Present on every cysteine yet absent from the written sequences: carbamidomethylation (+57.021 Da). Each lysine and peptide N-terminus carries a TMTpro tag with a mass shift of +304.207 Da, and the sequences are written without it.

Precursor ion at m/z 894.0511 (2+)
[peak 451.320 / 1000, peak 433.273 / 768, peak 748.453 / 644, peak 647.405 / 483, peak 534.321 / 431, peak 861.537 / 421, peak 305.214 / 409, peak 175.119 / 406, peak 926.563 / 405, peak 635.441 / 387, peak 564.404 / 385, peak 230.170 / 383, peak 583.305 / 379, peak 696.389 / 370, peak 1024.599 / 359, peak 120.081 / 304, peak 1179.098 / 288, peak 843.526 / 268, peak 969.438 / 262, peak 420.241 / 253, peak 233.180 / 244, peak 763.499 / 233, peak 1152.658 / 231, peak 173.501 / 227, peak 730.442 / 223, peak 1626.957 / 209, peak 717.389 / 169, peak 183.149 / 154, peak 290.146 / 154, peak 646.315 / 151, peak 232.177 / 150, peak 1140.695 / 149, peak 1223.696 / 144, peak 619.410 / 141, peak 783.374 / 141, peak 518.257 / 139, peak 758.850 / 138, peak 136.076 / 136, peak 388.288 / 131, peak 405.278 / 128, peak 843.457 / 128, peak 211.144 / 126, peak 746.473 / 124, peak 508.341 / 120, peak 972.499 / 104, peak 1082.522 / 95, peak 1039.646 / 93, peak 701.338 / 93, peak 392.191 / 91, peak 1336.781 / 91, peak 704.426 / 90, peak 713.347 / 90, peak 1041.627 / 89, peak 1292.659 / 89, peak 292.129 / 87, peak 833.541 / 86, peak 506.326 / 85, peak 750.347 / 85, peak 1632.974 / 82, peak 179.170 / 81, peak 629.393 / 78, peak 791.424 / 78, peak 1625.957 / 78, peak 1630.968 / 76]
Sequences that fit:
1) QTLTIYQALK (99%)
PTMs: only the fixed ones
Calculated monoisotopic mass: 1786.0850 Da
Intensity explained: 56%
Cleavages seen: 9 of 9
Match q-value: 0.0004
Source protein: Plectin (Plec, P30427)
Protein's organism: Rattus norvegicus
Observed mass: 1786.088 Da
Assigned peaks: y1 = 451.320; y2 = 564.404; y3 = 635.441; y4 = 763.499; y5 = 926.563; y6 = 1039.646; y7 = 1140.695; b1 = 433.273; b2 = 534.321; b3 = 647.405; b4 = 748.453; b5 = 861.537; b6 = 1024.599; b7 = 1152.658; b8 = 1223.696; b9 = 1336.781; y4-NH3 = 746.473; b3-H2O = 629.393; b4-H2O = 730.442; b5-H2O = 843.526; a1 = 405.278; a2 = 506.326; a3 = 619.410; a5 = 833.541; internal-YQ = 292.129; immonium Y = 136.076; whole tag = 305.214

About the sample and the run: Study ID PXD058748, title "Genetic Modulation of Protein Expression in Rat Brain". Sample organism: Rattus norvegicus. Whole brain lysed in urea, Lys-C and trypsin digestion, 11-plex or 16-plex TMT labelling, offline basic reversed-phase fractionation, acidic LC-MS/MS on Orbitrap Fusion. Sample conditions: material: whole brain. The proteins underwent trypsin digestion. Peptides were fragmented with HCD and the spectra were recorded on Orbitrap Fusion.